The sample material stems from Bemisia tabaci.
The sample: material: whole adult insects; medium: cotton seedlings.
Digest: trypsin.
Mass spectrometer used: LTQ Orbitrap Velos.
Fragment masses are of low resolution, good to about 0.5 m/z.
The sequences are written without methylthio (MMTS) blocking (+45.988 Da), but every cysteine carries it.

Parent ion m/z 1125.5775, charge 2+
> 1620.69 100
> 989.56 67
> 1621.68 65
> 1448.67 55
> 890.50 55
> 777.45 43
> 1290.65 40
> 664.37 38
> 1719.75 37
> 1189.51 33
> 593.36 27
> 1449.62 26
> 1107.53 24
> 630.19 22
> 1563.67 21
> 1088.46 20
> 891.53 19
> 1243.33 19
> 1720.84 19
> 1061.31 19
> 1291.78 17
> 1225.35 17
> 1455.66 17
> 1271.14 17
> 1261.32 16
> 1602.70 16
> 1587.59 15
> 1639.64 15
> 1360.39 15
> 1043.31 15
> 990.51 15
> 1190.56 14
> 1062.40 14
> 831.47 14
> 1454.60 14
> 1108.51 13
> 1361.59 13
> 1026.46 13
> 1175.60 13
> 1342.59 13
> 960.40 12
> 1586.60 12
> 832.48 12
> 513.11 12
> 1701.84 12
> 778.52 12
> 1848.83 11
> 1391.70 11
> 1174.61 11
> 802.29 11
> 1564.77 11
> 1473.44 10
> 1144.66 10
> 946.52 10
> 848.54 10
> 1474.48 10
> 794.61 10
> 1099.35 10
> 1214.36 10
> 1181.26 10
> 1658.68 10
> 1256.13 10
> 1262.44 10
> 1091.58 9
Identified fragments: y5 (593.36), y6 +A (664.37), y7 +L (777.45), y8 +L (890.50), y9 +V (989.56), y10 +V (1088.46), y11 +T (1189.51), y12 +T (1290.65), y13 +T (1391.70), y14 +G (1448.67), y15 +D (1563.67), y16 +G (1620.69), y17 +V (1719.75), y18 +E (1848.83), b6 (630.19), b8 +GD (802.29), b11 +GTT (1061.31), b13 +TV (1261.32), b14 +V (1360.39), b15 +L (1473.44), b16 +L (1586.60), y16-18 (1602.70), y17-18 (1701.84), b5-18 (513.11), b11-18 (1043.31), b13-18 (1243.33), b14-18 (1342.59), b15-18 (1455.66), b17-18 (1639.64), b10 or y19^2 (960.40), y7 13C (778.52), y8 13C (891.53), y9 13C (990.51), b11 13C (1062.40), y11 13C (1190.56), b13 13C (1262.44), y12 13C (1291.78), y14 13C (1449.62), b15 13C (1474.48), y15 13C (1564.77), y16 13C (1621.68), y17 13C (1720.84)
Match: SQDAEVGDGTTTVVLLAGEFLK
P(correct): 0.99
Chemical formula: C98H160N24O36
Neutral mass: 2249.140 Da
Stretches of unproven order: S1-A4, G18-K22